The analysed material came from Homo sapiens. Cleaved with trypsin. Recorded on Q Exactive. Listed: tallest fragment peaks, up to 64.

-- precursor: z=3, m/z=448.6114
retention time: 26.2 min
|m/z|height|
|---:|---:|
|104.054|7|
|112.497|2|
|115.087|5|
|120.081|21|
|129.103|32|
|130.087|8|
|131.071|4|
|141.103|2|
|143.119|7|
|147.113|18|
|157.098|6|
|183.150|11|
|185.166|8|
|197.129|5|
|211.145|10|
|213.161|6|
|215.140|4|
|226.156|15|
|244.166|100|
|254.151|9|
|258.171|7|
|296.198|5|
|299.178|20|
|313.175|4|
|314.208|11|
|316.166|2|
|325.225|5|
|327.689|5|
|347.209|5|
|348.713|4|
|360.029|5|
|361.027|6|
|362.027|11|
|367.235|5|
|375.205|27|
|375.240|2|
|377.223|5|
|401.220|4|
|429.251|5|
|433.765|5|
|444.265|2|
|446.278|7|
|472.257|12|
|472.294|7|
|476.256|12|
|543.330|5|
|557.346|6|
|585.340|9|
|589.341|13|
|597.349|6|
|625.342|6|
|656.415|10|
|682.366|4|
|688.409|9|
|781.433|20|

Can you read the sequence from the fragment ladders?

The 3+ precursor at m/z 448.6114 corresponds to a neutral mass of 1342.812 Da.

Starting from water plus a proton (19.018), the y series reads from the C-terminus:
y1 147.113: +128.095 = K
y2 244.166: +97.053 = P
y3 375.205: +131.039 = M
y4 476.256: +101.051 = T
y5 589.341: +113.085 = L/I
y6 688.409: +99.068 = V
Final y -> MH+: 655.41 = a gap, not read here

b series, read from the N-terminus, starting from a proton (1.007):
b? 375.240: +374.233 = a gap, not read here
b? 446.278: +71.038 = A
b? 543.330: +97.052 = P
b? 656.415: +113.085 = L/I

Sequence with mass gaps: [374.233]APLVLTMPK. Each L may be isoleucine.

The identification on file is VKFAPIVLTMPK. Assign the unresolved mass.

Gap 374.233 -> VKF (374.232)
Whole peptide: calculated 1342.805 Da, measured 1342.812.

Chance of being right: 0.99
Peak labels: 104.05 = immonium M | 120.08 = immonium F | 129.10 = y1-H2O | 130.09 = y1-NH3 | 147.11 = y1 | 185.17 = internal IV-CO | 197.13 = internal LT-H2O | 211.15 = b2-NH3 | 213.16 = internal IV | 215.14 = internal LT | 226.16 = y2-H2O | 244.17 = y2 | 296.20 = internal VLT-H2O | 314.21 = internal VLT | 316.17 = internal FAP | 347.21 = internal KFA | 375.21 = y3 | 375.24 = b3 | 429.25 = b4-NH3 | 444.27 = internal KFAP | 446.28 = b4 | 476.26 = y4 | 543.33 = b5 | 589.34 = y5 | 656.42 = b6 | 688.41 = y6